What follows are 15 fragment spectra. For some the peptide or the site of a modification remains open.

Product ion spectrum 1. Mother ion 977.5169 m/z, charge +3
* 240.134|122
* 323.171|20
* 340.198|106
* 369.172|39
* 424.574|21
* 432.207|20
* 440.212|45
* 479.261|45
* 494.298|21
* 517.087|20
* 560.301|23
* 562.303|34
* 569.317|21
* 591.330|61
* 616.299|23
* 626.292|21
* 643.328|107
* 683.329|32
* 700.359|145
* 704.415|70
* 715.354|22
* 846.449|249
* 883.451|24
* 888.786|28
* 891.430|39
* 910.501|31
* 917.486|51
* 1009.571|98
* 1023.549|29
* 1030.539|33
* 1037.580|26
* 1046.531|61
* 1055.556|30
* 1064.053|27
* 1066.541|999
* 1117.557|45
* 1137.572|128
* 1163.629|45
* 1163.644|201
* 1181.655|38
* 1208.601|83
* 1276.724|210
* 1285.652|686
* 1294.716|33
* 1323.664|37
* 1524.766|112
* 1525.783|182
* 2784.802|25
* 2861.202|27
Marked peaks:
mz,ion
494.298,y4
1066.541,y10
1137.572,y11
700.359,b6
910.501,b8
1009.571,b9
1181.655,b11
591.330,b11 2+
704.415,b13 2+
683.329,b6-NH3
1163.644,b11-H2O
1276.724,b12-H2O
240.134,AAP internal
Possible identities:
  LAESQK[Carbamyl]PLVATLLAEDAAPSSTAEAYLK | doubtful, 25%
  [Carbamyl]-LAESQKPLVATLLAEDAAPSSTAEAYLK | doubtful, 10%
  anything else | leaning, 65%
The peaks do not settle the modification site.

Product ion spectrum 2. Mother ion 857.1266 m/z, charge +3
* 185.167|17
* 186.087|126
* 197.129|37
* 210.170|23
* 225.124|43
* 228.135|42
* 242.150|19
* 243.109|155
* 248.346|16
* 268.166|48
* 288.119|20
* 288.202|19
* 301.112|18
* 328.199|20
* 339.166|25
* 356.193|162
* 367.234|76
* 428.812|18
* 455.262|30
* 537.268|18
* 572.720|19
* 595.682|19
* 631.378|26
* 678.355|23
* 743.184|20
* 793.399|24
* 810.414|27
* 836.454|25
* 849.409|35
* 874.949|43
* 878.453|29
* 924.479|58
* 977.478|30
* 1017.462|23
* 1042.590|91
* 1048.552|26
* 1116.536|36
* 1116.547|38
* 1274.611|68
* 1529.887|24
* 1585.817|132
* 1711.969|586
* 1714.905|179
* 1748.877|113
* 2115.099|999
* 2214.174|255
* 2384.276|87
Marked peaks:
mz,ion
288.202,y2
631.378,y5
1042.590,y9
1585.817,y14
1748.877,y15
874.949,y15 2+
924.479,y16 2+
2115.099,y19
2214.174,y20
2384.276,y22
186.087,b2
243.109,b3
356.193,b4
455.262,b5
339.166,b4-NH3
328.199,a4
197.129,VP internal
242.150,AGL internal
268.166,VPA internal
367.234,GLVP internal
Possible identities:
  NAGLVPAVVYGGDKE[Carbamidomethyl]PQSVTLELR | doubtful, 15%
  NAGLVPAVVYGGD[Carbamidomethyl]KEPQSVTLELR | doubtful, 15%
  anything else | leaning, 70%
The peaks do not settle the modification site.

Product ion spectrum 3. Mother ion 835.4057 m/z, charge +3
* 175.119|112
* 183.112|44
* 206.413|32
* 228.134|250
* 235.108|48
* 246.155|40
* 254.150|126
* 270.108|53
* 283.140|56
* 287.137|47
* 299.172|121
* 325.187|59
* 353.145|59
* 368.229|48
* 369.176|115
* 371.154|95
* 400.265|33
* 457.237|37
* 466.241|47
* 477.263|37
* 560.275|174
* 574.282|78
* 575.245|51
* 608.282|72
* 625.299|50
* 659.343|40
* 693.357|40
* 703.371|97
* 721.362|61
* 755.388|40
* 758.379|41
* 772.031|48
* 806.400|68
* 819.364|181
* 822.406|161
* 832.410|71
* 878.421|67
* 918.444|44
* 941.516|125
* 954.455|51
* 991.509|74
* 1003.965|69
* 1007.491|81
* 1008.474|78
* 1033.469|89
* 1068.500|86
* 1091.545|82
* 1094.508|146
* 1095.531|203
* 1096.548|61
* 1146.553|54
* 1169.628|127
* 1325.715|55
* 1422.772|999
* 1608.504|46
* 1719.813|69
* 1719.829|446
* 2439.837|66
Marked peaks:
mz,ion
175.119,y1
625.299,y5
819.364,y6
918.444,y7
1033.469,y8
1146.553,y9
1719.829,y14
1003.965,y17 2+
228.134,b3
299.172,b4
1094.508,b13-H2O
Possible identities:
  GVAAAGAEGTPTEFVIDVH[Carbamidomethyl]GETYR | doubtful, 30%
  GVAAAGAEGTPTEFVIDVHGE[Carbamidomethyl]TYR | doubtful, 5%
  anything else | leaning, 65%
The peaks do not settle the modification site.

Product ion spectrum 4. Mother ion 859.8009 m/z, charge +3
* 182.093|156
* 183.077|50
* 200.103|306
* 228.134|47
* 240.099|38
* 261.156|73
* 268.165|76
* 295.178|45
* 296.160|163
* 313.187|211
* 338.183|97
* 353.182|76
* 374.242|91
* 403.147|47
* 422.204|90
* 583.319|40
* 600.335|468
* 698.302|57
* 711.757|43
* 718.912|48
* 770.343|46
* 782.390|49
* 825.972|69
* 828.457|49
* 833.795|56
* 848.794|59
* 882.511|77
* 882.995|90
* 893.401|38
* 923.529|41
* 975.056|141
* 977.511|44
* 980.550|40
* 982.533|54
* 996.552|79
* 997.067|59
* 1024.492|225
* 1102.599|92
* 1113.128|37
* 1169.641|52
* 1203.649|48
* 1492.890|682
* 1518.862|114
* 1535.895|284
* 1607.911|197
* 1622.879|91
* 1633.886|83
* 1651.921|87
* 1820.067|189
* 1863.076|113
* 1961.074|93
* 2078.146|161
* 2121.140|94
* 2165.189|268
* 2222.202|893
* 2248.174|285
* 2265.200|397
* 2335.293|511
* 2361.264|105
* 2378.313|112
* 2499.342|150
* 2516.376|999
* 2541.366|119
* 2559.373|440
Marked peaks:
mz,ion
261.156,y2
374.242,y3
600.335,y5
718.912,y12 2+
1535.895,y13
825.972,y14 2+
882.511,y15 2+
1863.076,y16
996.552,y17 2+
2121.140,y18
2265.200,y20
2378.313,y21
200.103,b2
313.187,b3
1102.599,b20 2+
583.319,y5-NH3
1518.862,y13-NH3
1633.886,y14-NH3
923.529,y16-NH3 2+
2248.174,y20-NH3
2361.264,y21-NH3
182.093,b2-H2O
183.077,b2-NH3
295.178,b3-H2O
296.160,b3-NH3
353.182,b4-NH3
698.302,b7-NH3
1024.492,b10-H2O
782.390,b15-NH3 2+
403.147,GSEE internal
Possible identities:
  QAIGSEEVIDVRPADLIK[Carbamyl]PELNK | leaning, 80%
  anything else | doubtful, 20%

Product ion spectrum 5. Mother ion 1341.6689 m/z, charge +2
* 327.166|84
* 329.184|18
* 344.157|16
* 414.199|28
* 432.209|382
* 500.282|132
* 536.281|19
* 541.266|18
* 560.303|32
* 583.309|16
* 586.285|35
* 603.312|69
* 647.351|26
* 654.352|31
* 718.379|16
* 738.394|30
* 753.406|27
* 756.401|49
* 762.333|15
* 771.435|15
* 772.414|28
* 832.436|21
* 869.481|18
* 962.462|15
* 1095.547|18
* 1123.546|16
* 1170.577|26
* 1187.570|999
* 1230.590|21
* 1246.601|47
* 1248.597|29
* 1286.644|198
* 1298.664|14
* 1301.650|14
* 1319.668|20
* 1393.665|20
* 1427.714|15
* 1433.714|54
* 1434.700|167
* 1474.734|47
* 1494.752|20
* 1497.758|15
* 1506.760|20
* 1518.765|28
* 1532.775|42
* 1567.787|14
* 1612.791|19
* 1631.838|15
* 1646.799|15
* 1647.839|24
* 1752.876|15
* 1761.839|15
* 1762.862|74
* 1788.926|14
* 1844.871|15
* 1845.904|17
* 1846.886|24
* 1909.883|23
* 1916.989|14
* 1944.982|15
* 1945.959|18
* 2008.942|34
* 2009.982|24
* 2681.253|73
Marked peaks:
mz,ion
500.282,y4
647.351,y5
718.379,y6
832.436,y7
1187.570,y10
1286.644,y11
1433.714,y12
1532.775,y13
1646.799,y14
1761.839,y15
771.435,b8
1246.601,b12
1393.665,b13
1844.871,y16-CH4SO
541.266,b6-H2O
654.352,b7-H2O
753.406,b8-H2O
1474.734,b14-H2O
Possible identities:
  ASITGEIVM[Oxidation]DNVFVPEENAFPEVR picked at isotope +3 | fairly confident, 90%

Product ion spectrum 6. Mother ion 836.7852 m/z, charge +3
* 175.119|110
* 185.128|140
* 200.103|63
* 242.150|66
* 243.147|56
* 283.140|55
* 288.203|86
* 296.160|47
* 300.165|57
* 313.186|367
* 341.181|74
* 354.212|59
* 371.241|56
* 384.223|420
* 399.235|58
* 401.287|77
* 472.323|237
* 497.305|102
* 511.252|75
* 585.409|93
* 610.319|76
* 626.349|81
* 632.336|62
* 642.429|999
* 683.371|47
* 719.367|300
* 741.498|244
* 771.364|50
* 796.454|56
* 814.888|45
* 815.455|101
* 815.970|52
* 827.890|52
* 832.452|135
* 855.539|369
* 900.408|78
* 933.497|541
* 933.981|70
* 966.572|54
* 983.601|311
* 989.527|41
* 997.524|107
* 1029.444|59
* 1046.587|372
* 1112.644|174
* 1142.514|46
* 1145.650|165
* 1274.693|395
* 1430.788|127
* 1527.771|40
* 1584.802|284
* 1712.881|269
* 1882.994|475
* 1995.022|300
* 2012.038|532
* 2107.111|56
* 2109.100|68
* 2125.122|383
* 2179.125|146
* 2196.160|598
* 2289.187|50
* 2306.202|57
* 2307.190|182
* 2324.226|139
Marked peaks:
mz,ion
175.119,y1
288.203,y2
401.287,y3
472.323,y4
585.409,y5
642.429,y6
741.498,y7
855.539,y8
983.601,y9
1112.644,y10
1527.771,y13
1584.802,y14
1712.881,y15
1882.994,y17
2012.038,y18
2125.122,y19
2196.160,y20
2324.226,y21
185.128,b2
313.186,b3
384.223,b4
497.305,b5
626.349,b6
683.371,b7
796.454,b8
966.572,y9-NH3
933.497,y17-NH3 2+
1995.022,y18-NH3
997.524,y18-H2O 2+
2107.111,y19-H2O
2179.125,y20-NH3
2306.202,y21-H2O
2307.190,y21-NH3
296.160,b3-NH3
200.103,QA internal
242.150,LQ internal
Possible identities:
  ALQAIEGLKGD[Carbamidomethyl]NEEQNVGIALLR | tentative, 40%
  ALQAIEGLKGDNE[Carbamidomethyl]EQNVGIALLR | doubtful, 30%
  anything else | doubtful, 30%
The peaks do not settle the modification site.

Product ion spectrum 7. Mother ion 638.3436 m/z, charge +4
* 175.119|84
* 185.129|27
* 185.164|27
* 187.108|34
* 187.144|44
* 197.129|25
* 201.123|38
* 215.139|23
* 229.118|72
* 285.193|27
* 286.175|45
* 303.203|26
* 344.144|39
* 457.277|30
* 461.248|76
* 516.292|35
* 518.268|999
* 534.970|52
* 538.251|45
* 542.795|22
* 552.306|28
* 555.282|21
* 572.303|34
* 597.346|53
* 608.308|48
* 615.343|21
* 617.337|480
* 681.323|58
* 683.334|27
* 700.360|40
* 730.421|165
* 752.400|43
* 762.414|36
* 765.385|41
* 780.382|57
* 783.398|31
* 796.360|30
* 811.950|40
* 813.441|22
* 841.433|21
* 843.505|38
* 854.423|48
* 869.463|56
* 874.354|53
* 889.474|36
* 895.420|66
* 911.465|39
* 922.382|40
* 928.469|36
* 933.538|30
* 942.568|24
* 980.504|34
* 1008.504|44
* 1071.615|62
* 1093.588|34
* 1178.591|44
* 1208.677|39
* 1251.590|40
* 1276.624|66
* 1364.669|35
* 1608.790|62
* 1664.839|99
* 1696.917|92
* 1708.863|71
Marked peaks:
mz,ion
175.119,y1
461.248,y4
518.268,y5
617.337,y6
730.421,y7
843.505,y8
942.568,y9
1071.615,y10
1208.677,y11
762.414,y14 2+
811.950,y15 2+
869.463,y16 2+
286.175,b3
457.277,b4
572.303,b5
700.360,b7
813.441,b8
928.469,b9
1608.790,b15
854.423,b16 2+
555.282,b5-NH3
683.334,b7-NH3
185.129,AL internal
187.108,VS internal
201.123,LD-CO internal
229.118,LD internal
285.193,LK[Carbamyl] internal
Possible identities:
  TALK[Carbamyl]DAGLDVSDIHEVILVGGQTR | leaning, 75%
  [Carbamyl]-TALKDAGLDVSDIHEVILVGGQTR | doubtful, 10%
The peaks do not settle the modification site.

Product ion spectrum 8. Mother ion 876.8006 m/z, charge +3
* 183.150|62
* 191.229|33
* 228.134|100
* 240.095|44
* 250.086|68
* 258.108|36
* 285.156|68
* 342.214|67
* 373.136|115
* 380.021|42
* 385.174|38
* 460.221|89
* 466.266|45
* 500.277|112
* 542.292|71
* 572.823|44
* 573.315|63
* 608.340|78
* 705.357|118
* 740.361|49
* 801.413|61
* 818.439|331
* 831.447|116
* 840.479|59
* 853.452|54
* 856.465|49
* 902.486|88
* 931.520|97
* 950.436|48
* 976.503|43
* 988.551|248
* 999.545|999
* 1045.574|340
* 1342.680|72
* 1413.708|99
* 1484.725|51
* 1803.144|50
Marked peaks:
mz,ion
831.447,y8
902.486,y9
999.545,y10
500.277,y10 2+
1342.680,y13
1413.708,y14
542.292,b4
705.357,b5
818.439,b6
931.520,b7
466.266,b7 2+
988.551,b8
1045.574,b9
572.823,b10 2+
608.340,b11 2+
801.413,b6-NH3
228.134,NI internal
285.156,GGVA internal
373.136,AADD internal
385.174,PASE internal
Possible identities:
  K[Succinyl]LAEYLIGGVAADDLPASEGANILK | leaning, 75%
  anything else | doubtful, 25%

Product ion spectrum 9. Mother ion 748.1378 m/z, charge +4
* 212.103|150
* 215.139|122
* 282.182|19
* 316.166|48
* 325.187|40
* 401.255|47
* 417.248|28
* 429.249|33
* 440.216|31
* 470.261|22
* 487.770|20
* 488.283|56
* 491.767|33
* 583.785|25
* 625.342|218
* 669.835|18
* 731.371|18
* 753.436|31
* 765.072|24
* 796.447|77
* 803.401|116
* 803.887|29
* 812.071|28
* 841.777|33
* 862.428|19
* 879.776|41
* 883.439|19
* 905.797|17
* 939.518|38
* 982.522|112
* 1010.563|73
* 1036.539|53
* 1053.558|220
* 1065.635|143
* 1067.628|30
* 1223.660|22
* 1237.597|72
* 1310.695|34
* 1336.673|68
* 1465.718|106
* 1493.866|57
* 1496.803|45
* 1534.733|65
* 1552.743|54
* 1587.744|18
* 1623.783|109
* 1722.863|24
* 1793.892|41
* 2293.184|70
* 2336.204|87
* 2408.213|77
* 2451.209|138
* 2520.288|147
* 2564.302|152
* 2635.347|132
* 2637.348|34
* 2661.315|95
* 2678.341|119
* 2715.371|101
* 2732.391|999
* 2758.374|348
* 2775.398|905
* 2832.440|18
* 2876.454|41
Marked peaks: no assignments
Possible identities: no reliable match

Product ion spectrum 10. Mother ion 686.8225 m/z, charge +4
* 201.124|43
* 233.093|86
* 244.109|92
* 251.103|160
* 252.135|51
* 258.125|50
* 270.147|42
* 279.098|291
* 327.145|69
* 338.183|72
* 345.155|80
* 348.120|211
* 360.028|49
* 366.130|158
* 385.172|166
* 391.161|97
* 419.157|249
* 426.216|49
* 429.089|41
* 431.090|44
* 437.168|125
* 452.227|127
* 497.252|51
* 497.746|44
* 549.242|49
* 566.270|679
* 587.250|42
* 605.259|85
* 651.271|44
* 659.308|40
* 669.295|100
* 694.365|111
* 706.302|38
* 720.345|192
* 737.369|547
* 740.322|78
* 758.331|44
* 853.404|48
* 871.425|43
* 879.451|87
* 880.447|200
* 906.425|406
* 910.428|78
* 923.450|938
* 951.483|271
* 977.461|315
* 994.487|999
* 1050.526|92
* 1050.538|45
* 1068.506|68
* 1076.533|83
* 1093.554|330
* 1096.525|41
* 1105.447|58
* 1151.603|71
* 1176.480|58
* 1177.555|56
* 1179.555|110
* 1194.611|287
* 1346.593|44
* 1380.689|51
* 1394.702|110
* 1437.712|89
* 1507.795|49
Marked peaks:
mz,ion
338.183,y2
452.227,y3
566.270,y4
737.369,y5
923.450,y6
994.487,y7
497.746,y7 2+
1093.554,y8
1194.611,y9
1380.689,y10
1437.712,y11
279.098,b2
366.130,b3
437.168,b4
605.259,b6
706.302,b7
549.242,y4-NH3
720.345,y5-NH3
906.425,y6-NH3
977.461,y7-NH3
1076.533,y8-NH3
348.120,b3-H2O
419.157,b4-H2O
587.250,b6-H2O
1105.447,b12-H2O
1176.480,b13-H2O
1346.593,b15-H2O
251.103,a2
201.124,TV internal
244.109,GW internal
252.135,PAT-H2O internal
258.125,AW internal
270.147,PAT internal
327.145,GWT-H2O internal
345.155,GWT internal
385.172,PATD internal
Possible identities:
  YDSAPATDGSGTALGWTVAWK[Carbamyl]NNYR | fairly confident, 90%

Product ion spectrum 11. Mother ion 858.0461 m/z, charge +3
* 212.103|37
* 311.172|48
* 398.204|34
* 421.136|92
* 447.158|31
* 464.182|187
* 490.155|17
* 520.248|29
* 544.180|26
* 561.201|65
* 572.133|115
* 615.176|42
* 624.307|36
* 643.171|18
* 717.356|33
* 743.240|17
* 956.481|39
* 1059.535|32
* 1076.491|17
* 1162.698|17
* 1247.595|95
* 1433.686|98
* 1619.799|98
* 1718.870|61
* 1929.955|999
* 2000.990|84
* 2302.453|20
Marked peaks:
mz,ion
520.248,y6
1059.535,y11
1247.595,y13
624.307,y13 2+
1433.686,y15
717.356,y15 2+
1619.799,y17
1718.870,y18
1929.955,y20
2000.990,y21
1076.491,y22 2+
421.136,b4
572.133,b5
643.171,b6
956.481,y20-H2O 2+
615.176,a6
212.103,PN internal
311.172,PNV internal
398.204,PNVS internal
Possible identities:
  M[Oxidation]SGEC[Trioxidation]APNVSVSVSTSHTTISGGGSR | tentative, 40%
  anything else | tentative, 60%

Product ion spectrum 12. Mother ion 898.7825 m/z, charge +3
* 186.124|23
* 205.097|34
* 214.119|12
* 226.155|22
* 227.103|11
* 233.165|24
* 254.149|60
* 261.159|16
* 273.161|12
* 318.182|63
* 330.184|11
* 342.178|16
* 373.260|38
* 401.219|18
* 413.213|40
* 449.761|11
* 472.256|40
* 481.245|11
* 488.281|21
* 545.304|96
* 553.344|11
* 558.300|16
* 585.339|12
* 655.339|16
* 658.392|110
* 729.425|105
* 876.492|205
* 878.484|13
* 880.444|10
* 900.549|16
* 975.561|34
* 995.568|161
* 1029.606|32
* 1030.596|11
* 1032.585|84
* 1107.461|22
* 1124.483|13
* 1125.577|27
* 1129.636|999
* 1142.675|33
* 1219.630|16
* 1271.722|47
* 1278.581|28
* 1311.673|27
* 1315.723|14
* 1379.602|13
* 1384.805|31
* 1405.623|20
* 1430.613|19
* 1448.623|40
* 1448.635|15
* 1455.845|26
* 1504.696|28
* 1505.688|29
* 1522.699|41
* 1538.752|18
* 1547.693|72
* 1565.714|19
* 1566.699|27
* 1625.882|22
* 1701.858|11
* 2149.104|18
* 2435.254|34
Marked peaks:
mz,ion
373.260,y3
488.281,y4
545.304,y5
273.161,y5 2+
658.392,y6
729.425,y7
876.492,y8
975.561,y9
1032.585,y10
1129.636,y11
1315.723,y13
205.097,b2
318.182,b3
481.245,b4
1107.461,b9
1379.602,b11
1565.714,b13
1448.623,b12-H2O
1547.693,b13-H2O
233.165,FI-CO internal
254.149,VPG internal
261.159,FI internal
401.219,PGVF internal
472.256,PGVFA internal
585.339,PGVFAI internal
Possible identities:
  GFIYVDDHC[Carbamidomethyl]K[Carbamyl]TSVPGVFAIGDVVR | fairly confident, 90%

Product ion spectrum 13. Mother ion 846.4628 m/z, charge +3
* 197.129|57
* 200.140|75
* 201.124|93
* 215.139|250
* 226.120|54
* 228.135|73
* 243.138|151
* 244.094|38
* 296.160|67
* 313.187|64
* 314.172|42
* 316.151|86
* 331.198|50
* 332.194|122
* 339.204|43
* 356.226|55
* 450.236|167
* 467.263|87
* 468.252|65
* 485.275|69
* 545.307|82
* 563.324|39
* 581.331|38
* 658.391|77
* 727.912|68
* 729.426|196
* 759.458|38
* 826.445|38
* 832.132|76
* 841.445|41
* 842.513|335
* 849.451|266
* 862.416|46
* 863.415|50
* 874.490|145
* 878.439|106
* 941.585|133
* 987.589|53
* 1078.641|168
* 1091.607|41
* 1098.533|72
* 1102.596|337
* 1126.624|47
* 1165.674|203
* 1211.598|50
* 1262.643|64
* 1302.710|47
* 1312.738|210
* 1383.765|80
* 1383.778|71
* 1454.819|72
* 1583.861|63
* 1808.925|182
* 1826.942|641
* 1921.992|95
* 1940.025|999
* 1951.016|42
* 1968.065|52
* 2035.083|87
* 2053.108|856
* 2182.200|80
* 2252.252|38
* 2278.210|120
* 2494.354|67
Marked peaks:
mz,ion
332.194,y4
545.307,y6
658.391,y7
729.426,y8
842.513,y9
941.585,y10
1078.641,y11
1165.674,y12
1312.738,y13
1383.778,y14
1454.819,y15
727.912,y15 2+
1583.861,y16
849.451,y17 2+
1826.942,y18
1940.025,y19
2053.108,y20
243.138,b2
314.172,b3
485.275,b4
356.226,b6 2+
200.140,y2-H2O
201.124,y2-NH3
2035.083,y20-H2O
2278.210,y22-NH3
296.160,b3-H2O
467.263,b4-H2O
468.252,b4-NH3
581.331,b5-NH3
215.139,a2
228.135,LN internal
244.094,EN internal
Possible identities:
  EIAK[Carbamyl]LLENEAAFSHVIALNVGGAK | fairly confident, 90%

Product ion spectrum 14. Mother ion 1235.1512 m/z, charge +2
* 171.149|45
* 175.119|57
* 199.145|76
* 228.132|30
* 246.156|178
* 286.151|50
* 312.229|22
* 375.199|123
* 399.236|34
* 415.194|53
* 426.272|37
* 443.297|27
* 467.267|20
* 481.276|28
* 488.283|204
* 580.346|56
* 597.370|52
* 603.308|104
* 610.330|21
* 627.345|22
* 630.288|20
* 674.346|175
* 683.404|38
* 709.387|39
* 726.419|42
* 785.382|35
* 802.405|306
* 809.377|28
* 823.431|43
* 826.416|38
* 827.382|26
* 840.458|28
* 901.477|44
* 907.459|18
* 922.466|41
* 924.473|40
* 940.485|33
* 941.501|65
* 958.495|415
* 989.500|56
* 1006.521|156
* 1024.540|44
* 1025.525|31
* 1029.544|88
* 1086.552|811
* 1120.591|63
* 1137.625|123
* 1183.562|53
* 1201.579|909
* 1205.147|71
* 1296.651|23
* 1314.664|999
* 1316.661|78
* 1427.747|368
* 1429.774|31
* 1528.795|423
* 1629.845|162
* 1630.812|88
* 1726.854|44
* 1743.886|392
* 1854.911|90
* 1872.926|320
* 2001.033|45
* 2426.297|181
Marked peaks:
mz,ion
175.119,y1
246.156,y2
375.199,y3
488.283,y4
603.308,y5
674.346,y6
802.405,y7
901.477,y8
958.495,y9
1086.552,y11
1201.579,y12
1314.664,y13
1427.747,y14
1528.795,y15
1629.845,y16
1743.886,y17
1872.926,y18
199.145,b2
312.229,b3
426.272,b4
597.370,b5
726.419,b6
840.458,b7
941.501,b8
785.382,y7-NH3
940.485,y9-H2O
1183.562,y12-H2O
1296.651,y13-H2O
1726.854,y17-NH3
1854.911,y18-H2O
580.346,b5-NH3
709.387,b6-NH3
823.431,b7-NH3
924.473,b8-NH3
1024.540,b9-H2O
1025.525,b9-NH3
1137.625,b10-H2O
171.149,a2
228.132,IN internal
286.151,NK[Carbamyl] internal
399.236,INK[Carbamyl] internal
415.194,NK[Carbamyl]E internal
Possible identities:
  VVINK[Carbamyl]ENTTIIDGAGVQADIEAR | fairly confident, 90%

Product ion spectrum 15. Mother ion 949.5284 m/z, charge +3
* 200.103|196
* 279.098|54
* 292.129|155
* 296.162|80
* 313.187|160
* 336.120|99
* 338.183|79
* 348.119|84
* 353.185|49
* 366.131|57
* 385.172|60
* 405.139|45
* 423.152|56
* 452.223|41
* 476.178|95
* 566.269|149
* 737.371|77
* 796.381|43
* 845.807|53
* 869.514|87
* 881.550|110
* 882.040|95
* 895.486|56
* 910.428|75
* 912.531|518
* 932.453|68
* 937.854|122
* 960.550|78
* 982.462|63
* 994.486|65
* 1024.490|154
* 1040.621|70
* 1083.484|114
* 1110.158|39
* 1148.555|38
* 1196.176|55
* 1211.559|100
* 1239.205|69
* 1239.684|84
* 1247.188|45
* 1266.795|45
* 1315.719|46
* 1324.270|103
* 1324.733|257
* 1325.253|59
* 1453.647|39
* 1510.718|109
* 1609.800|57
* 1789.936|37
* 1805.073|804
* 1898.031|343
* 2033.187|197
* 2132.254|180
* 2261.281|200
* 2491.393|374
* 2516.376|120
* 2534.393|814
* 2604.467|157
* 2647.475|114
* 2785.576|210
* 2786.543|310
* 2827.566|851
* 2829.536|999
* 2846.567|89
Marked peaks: no assignments
Possible identities: no reliable match

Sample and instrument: Sample organism: Pseudomonas aeruginosa BWHPSA046. Lysate (1 mg/mL) incubated with CyC32yne 200 µM or DMSO overnight; click reaction with desthiobiotin-PEG3-azide; acetone precipitation; streptavidin enrichment; in-gel trypsin digestion; nanoLC-MS/MS on Q Exactive Plus (HCD). Proteins were proteolysed with trypsin. MS instrument: Q Exactive Plus. These are deconvoluted peaks, so an ion of higher charge, the precursor included, can appear at its 1+ m/z.